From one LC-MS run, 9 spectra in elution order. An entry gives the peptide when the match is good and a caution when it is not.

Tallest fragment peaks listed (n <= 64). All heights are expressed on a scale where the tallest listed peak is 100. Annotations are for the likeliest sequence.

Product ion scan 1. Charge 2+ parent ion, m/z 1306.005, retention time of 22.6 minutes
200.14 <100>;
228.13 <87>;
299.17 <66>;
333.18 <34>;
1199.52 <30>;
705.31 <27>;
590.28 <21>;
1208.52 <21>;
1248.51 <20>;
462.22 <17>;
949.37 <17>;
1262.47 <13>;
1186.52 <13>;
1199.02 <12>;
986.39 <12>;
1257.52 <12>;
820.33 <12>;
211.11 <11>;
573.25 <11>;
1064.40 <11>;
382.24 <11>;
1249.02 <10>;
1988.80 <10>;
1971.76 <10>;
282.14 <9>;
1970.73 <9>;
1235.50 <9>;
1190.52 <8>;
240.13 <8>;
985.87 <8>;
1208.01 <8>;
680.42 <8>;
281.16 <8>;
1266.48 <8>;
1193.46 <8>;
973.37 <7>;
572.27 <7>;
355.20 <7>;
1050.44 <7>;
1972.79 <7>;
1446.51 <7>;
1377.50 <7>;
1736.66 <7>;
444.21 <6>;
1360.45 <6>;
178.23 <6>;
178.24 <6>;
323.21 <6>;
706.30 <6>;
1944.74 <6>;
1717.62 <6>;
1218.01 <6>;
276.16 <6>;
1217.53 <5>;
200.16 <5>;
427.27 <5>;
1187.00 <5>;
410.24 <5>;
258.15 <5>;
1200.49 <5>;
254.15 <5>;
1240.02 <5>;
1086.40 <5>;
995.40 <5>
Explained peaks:
y2: 276.16
y3: 333.18
y4: 462.22
y5: 590.28
y6: 705.31
y7: 820.33
y8: 949.37
y9: 1064.40
y11: 1360.45
b2: 228.13
b3: 299.17
b4: 427.27
b7: 680.42
y2-H2O: 258.15
y4-H2O: 444.21
y5-H2O: 572.27
y5-NH3: 573.25
y11-H3PO4: 1262.47
y12-H3PO4: 1377.50
b2-NH3: 211.11
b3-H2O: 281.16
b3-NH3: 282.14
b4-NH3: 410.24
a2: 200.14
internal PGV: 254.15
internal PGVT: 355.20
internal KPGV: 382.24
Potential peptides:
1. NLAKPGVTSTS[+79.9663]DS[+79.9663]EDEDDQEGEK: 0.40
2. NLAKPGVTS[+79.9663]TSDS[+79.9663]EDEDDQEGEK: 0.25
3. NLAKPGVTST[+79.9663]SDS[+79.9663]EDEDDQEGEK: 0.15
4. NLAKPGVT[+79.9663]STSDS[+79.9663]EDEDDQEGEK: 0.15
The doubt is over which residue is modified.
Observed mass: 2609.995 Da

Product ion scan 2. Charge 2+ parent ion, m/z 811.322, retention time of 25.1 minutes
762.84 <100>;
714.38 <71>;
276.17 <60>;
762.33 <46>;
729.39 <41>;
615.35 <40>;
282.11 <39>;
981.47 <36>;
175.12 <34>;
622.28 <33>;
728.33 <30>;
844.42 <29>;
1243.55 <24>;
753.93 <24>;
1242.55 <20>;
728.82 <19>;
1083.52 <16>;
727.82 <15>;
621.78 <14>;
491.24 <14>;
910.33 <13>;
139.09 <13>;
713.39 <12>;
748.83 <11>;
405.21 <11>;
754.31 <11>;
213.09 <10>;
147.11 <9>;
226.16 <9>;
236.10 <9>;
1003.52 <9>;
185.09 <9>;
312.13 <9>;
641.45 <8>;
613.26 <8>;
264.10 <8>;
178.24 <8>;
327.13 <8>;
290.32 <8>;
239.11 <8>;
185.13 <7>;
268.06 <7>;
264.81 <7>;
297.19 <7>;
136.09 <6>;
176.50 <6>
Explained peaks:
y1: 175.12
y2: 276.17
y3: 405.21
y5: 615.35
y6: 729.39
y7: 844.42
y8: 981.47
y8++: 491.24
y10: 1242.55
y10++: 621.78
y12++: 727.82
y10-NH3++: 613.26
b3-H3PO4: 282.11
prec-H3PO4++: 762.33
internal PD-CO: 185.09
internal PD: 213.09
internal TH: 239.11
internal DNP: 327.13
y10 isotope: 1243.55
Potential peptides:
1. S[+79.9663]PDC[+57.0215]THDNPLETR: 0.99
Mods: phosphorylation on S1 and carbamidomethylation on C4; Backbone bonds with an ion: 9 of 12; Observed mass: 1620.629 Da

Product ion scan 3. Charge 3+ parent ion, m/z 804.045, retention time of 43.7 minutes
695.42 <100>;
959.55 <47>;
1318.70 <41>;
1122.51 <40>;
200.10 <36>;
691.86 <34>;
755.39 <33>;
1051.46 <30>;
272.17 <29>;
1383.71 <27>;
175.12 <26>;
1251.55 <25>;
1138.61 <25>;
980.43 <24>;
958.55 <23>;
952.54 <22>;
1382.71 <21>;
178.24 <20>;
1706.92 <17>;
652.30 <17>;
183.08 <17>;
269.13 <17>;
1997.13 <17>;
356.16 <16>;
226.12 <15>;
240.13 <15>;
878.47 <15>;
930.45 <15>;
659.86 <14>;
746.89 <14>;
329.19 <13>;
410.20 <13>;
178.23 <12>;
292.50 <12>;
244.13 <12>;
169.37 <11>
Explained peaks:
y1: 175.12
y2: 272.17
y6: 695.42
y12: 1382.71
y12++: 691.86
b2: 200.10
y12-CH4SO: 1318.70
y12-CH4SO++: 659.86
b2-NH3: 183.08
b3-H2O: 269.13
b4-H3PO4: 356.16
y12 isotope: 1383.71
Potential peptides:
1. AQSS[+79.9663]PASATFPM[+15.9949]SVQEPPTKPR: 0.50
2. AQS[+79.9663]SPASATFPM[+15.9949]SVQEPPTKPR: 0.25
3. AQSSPAS[+79.9663]ATFPM[+15.9949]SVQEPPTKPR: 0.10
4. none of these: 0.15
The doubt is over which residue is modified.
Observed mass: 2409.113 Da

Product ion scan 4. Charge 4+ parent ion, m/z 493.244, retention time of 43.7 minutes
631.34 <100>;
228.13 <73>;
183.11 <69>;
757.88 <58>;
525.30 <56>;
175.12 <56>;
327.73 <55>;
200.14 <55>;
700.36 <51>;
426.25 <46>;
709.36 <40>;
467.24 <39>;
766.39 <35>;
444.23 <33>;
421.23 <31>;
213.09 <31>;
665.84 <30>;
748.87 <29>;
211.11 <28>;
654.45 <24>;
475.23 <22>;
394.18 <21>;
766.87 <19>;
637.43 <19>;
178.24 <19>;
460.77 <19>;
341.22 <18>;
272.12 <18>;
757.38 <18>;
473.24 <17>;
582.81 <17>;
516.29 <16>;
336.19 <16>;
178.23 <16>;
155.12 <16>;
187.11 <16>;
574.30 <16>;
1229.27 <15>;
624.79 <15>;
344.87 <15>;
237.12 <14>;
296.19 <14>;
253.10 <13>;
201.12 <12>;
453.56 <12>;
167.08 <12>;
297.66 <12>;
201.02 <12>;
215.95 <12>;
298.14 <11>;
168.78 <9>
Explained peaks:
y1: 175.12
y5: 654.45
y5++: 327.73
y7++: 460.77
y8++: 525.30
y9++: 582.81
y10++: 631.34
y10+++: 421.23
b2: 228.13
b3: 341.22
y5-NH3: 637.43
y8-H2O++: 516.29
y9-NH3++: 574.30
y11-H3PO4++: 665.84
y12-H3PO4++: 709.36
y13-H3PO4++: 766.39
b2-NH3: 211.11
a2: 200.14
internal PD: 213.09
Potential peptides:
1. LNINSS[+79.9663]PDEHEPLLRR: 0.95
Mods: phosphorylation on S6; Backbone bonds with an ion: 8 of 15; Observed mass: 1968.947 Da

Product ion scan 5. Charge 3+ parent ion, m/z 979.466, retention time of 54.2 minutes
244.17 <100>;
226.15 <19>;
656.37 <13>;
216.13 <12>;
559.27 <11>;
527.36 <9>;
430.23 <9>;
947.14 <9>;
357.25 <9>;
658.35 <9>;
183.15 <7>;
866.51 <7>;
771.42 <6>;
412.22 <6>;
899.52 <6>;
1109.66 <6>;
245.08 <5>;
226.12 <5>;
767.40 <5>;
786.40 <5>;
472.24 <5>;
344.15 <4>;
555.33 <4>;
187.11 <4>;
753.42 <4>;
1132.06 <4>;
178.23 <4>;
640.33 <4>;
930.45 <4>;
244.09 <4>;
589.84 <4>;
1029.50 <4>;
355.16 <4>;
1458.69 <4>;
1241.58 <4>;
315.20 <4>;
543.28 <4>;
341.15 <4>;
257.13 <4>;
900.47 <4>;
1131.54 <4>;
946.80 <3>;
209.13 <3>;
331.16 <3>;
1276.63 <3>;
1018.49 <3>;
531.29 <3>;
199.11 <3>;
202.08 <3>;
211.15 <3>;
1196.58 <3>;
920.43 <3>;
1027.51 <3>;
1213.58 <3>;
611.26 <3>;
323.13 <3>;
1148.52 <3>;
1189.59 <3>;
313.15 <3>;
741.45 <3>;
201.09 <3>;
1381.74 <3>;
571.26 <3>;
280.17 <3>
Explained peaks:
y2: 244.17
y3: 357.25
y5: 527.36
y7: 771.42
y8: 899.52
y10: 1109.66
y10++: 555.33
b2: 187.11
b3: 315.20
b4: 430.23
b5: 559.27
b6: 658.35
b7: 786.40
b9: 1029.50
b14: 1458.69
y2-H2O: 226.15
y7-H2O: 753.42
y11-H3PO4++: 589.84
b4-H2O: 412.22
b6-H2O: 640.33
b12-NH3: 1241.58
prec-H3PO4+++: 946.80
internal PL-CO: 183.15
internal AE: 201.09
internal PL: 211.15
internal SK: 216.13
internal NE: 244.09
internal DE: 245.08
internal SKD-H2O: 313.15
internal SKD: 331.16
internal DEV: 344.15
internal KDEV: 472.24
prec-H3PO4+++ isotope: 947.14
Potential peptides:
1. VSKDEVQNEGTAAESDS[+79.9663]PLKEDGLLPK: 0.95
Mods: phosphorylation on S17; Backbone bonds with an ion: 14 of 26; Observed mass: 2935.376 Da

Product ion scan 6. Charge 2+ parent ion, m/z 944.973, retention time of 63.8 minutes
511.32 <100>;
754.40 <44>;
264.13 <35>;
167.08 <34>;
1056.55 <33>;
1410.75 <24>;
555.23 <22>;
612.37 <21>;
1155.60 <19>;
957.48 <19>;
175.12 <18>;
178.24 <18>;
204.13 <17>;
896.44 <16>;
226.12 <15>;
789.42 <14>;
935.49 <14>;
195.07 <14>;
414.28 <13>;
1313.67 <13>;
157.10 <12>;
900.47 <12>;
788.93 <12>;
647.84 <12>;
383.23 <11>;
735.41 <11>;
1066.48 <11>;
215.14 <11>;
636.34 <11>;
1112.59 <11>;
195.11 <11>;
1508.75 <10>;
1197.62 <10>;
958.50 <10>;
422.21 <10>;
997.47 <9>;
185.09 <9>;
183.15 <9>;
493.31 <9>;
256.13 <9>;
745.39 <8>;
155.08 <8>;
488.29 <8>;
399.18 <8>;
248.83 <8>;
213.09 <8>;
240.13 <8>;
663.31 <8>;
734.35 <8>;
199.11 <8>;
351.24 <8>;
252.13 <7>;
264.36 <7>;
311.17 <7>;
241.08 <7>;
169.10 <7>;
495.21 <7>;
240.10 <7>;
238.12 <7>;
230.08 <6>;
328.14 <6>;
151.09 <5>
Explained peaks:
y2: 204.13
y4: 414.28
y5: 511.32
y6: 612.37
y9: 957.48
y10: 1056.55
y11: 1155.60
y13: 1313.67
y14: 1410.75
y15++: 754.40
b2: 215.14
y15-H2O++: 745.39
y16-H3PO4++: 788.93
b7-H3PO4: 636.34
b8-H3PO4: 735.41
internal PS-CO: 157.10
internal PS-H2O: 167.08
internal PS: 185.09
internal PP: 195.11
internal TP: 199.11
internal PSA-H2O: 238.12
internal PSA: 256.13
Potential peptides:
1. TIS[+79.9663]PPSAVVETDTPPIGK: 0.95
Mods: phosphorylation on S3; Backbone bonds with an ion: 11 of 17; Observed mass: 1887.931 Da

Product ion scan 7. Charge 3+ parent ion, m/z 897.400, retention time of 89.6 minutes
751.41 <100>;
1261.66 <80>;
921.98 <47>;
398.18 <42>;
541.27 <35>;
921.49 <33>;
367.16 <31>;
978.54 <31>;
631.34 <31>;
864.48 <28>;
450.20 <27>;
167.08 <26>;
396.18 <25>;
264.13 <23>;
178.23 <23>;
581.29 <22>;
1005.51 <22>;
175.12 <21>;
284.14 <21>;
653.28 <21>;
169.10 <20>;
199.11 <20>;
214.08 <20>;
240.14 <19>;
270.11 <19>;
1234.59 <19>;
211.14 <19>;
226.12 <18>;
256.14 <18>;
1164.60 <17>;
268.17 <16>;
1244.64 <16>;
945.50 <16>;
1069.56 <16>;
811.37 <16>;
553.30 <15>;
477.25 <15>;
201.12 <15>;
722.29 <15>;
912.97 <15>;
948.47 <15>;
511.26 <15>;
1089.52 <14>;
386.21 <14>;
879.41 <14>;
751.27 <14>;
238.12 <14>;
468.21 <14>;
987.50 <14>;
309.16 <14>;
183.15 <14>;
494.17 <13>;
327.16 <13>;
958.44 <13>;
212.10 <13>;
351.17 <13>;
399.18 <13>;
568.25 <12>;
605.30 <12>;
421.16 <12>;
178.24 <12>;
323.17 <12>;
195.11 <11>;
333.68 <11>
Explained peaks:
y4: 541.27
y6: 751.41
y7: 864.48
y8: 978.54
y9: 1164.60
y10: 1261.66
y10++: 631.34
y16++: 921.49
y3-H2O: 386.21
y10-NH3: 1244.64
y16-NH3++: 912.97
b3-H3PO4: 214.08
b4-H3PO4: 327.16
b5-H3PO4: 494.17
internal PGD: 270.11
internal PPGD: 367.16
internal PWN: 398.18
internal PPGDT: 468.21
internal PLHE: 477.25
internal PPGDTL: 581.29
internal PLHEQ: 605.30
Potential peptides:
1. SGS[+79.9663]LS[+79.9663]PC[+57.0215]PPGDTLPWNLPLHEQK: 0.45
2. S[+79.9663]GSLS[+79.9663]PC[+57.0215]PPGDTLPWNLPLHEQK: 0.40
The doubt is over which residue is modified.
Observed mass: 2689.178 Da

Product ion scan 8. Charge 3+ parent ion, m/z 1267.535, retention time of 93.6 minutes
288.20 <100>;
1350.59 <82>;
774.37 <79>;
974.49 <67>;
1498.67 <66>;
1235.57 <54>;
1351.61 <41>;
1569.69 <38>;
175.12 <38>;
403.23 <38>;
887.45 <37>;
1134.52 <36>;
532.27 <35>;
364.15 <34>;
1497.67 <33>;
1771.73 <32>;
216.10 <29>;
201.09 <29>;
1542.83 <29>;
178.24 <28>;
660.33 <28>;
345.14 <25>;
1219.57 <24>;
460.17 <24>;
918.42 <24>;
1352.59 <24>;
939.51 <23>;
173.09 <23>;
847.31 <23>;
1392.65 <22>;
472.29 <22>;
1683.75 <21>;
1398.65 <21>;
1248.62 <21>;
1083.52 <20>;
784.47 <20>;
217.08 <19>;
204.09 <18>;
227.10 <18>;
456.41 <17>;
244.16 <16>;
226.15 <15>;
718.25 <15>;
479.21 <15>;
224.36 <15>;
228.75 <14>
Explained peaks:
y1: 175.12
y2: 288.20
y3: 403.23
y4: 532.27
y5: 660.33
y6: 774.37
y7: 887.45
y8: 974.49
y9: 1134.52
y10: 1235.57
y11: 1350.59
y12: 1497.67
y14: 1683.75
b2: 216.10
b3: 345.14
b4: 460.17
b6: 718.25
b7: 847.31
internal SE: 217.08
internal SEF: 364.15
Potential peptides:
1. SQEDEEEISTS[+79.9663]PGVSEFVSDAFDTC[+57.0215]SLNQEDLR: 0.45
2. SQEDEEEISTSPGVSEFVS[+79.9663]DAFDTC[+57.0215]SLNQEDLR: 0.20
3. SQEDEEEIS[+79.9663]TSPGVSEFVSDAFDTC[+57.0215]SLNQEDLR: 0.20
4. SQEDEEEIST[+79.9663]SPGVSEFVSDAFDTC[+57.0215]SLNQEDLR: 0.10
The doubt is over which residue is modified.
Observed mass: 3799.583 Da

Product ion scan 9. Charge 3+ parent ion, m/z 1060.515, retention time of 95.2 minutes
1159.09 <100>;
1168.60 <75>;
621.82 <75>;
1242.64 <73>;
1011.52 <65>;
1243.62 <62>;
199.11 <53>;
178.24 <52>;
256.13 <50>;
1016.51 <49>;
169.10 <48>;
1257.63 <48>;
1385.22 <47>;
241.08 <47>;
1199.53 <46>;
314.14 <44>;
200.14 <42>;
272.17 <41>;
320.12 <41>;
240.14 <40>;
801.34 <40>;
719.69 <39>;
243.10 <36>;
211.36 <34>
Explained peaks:
y2: 272.17
y8: 1016.51
y10: 1242.64
y10++: 621.82
y21++: 1257.63
b2: 243.10
b3: 314.14
y20-H3PO4++: 1159.09
internal APA: 240.14
Potential peptides:
1. [+42.0106]-AEAPASPVPLS[+79.9663]PLEVELDPEFEPQSRPR: 0.85
2. none of these: 0.15
Mods: acetylation on the N-terminus and phosphorylation on S11; Backbone bonds with an ion: 6 of 27; Observed mass: 3178.523 Da

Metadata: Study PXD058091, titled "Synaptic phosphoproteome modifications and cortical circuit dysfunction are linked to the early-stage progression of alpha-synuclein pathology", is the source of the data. Species sampled: Mus musculus. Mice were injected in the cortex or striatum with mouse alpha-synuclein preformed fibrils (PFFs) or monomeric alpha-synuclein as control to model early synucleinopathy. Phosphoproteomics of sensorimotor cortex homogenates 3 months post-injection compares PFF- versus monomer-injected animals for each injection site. Cortex homogenized in ammonium bicarbonate with inhibitors, acetone precipitated, reduced/alkylated (iodoethanol), barocycler trypsin digestion, C18 desalting, PolyMAC phosphopeptide enrichment; nanoLC C18 160-min gradient, Orbitrap Fusion Lumos DDA HCD. Sample details: strain: C57; material: sensorimotor cortex homogenate; treatment: alpha-synuclein preformed fibrils; time: 3 months post-injection; extract: phosphopeptide enrichment (PolyMAC). Protease: trypsin. Acquisition: HCD on Orbitrap Fusion Lumos.